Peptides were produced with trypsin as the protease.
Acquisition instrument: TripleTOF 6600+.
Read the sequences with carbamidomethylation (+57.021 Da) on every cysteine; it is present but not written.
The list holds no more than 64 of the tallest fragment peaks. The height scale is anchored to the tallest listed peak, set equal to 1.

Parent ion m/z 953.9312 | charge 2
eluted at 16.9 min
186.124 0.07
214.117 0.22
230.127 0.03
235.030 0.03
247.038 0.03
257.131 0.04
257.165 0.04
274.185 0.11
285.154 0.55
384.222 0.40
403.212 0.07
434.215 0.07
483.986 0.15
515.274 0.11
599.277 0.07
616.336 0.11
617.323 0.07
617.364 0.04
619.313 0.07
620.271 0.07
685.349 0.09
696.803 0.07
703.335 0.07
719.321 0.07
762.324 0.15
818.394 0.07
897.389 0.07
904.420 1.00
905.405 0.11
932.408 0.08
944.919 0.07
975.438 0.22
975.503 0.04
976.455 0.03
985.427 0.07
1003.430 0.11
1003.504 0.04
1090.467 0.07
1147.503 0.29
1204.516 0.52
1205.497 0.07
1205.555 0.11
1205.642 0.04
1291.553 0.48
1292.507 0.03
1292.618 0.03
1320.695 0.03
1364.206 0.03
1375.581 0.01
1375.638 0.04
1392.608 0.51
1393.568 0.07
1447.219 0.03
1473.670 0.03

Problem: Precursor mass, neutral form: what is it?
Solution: Applying (m/z − 1.00728) × 2 yields 1905.848 Da.

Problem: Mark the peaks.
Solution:
a2	186.124
b2	214.117
a3	257.165
y2	274.185
b3	285.154
b4	384.222
y3	434.215
b5	515.274
b6-NH3	599.277
y14++	696.803
b7	703.335
y15++	762.324
y8	904.420
b10	932.408
precursor-H2O++	944.919
y9	975.438
b11-H2O	985.427
y10	1090.467
y11	1147.503
y12	1204.516
y13	1291.553
y14-NH3	1375.581
y14	1392.608
b16	1473.670

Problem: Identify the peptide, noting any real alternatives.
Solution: NVAVMTSGGDAPGMNACVR (secure, 99%)

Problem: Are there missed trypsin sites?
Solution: None.

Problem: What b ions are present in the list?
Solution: b2, b3, b4, b5, b7, b10 and b16.

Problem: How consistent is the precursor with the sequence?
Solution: With a calculated m/z of 953.9320, the error comes to -0.9 ppm.

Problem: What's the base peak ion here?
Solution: The ion y8 accounts for m/z 904.420: the last 8 residues (PGMNACVR), charge 1+.